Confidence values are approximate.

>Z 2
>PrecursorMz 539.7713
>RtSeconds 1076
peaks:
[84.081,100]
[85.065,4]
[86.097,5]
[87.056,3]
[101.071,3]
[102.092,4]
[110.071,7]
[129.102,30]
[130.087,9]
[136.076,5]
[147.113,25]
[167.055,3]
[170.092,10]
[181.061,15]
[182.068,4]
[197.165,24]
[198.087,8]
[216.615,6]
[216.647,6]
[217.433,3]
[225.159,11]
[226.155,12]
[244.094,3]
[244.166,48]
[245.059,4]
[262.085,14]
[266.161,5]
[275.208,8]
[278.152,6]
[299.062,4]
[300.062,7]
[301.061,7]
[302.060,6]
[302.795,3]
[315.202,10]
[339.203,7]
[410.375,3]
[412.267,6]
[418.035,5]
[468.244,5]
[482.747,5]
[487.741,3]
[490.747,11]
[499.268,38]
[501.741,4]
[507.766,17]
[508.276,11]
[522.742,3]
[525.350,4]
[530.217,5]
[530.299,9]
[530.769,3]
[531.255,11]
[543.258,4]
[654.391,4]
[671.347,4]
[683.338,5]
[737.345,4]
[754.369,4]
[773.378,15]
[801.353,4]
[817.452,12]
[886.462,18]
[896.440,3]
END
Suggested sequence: NM[Oxidation]YELHKK 0.99
Chemical formula: C47H75N13O14S | Monoisotopic mass: 1077.5277 Da | Matched intensity: 40% | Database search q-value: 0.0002 | Organism: Mus musculus | Order taken from the database: none
Assignments:
84.081  Imm-K-NH3
129.102  y1-H2O
147.113  y1
262.085  b2
817.452  y6
531.255  parent-NH3²⁺
130.087  y1-NH3
198.087  b2-CH4SO
275.208  y2
110.071  Imm-H
412.267  y3
86.097  Imm-L/I
482.747  y7²⁺
136.076  Imm-Y
525.350  y4
245.059  b2-NH3
654.391  y5
530.769  parent-H2O²⁺
87.056  a1

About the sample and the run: Organism(s): Mus musculus. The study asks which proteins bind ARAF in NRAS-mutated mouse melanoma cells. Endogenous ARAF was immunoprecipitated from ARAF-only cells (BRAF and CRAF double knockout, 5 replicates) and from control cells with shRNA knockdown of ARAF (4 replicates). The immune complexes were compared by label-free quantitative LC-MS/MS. Recorded for this sample: strain: NRAS-mutated mouse melanoma cells; material: cultured melanoma cells; medium: HAM F-12 with 10% fetal bovine serum; extract: anti-ARAF immunoprecipitation, on-bead tryptic digest. The sample was digested using trypsin. MS instrument: Q Exactive HF-X | fragmentation: HCD.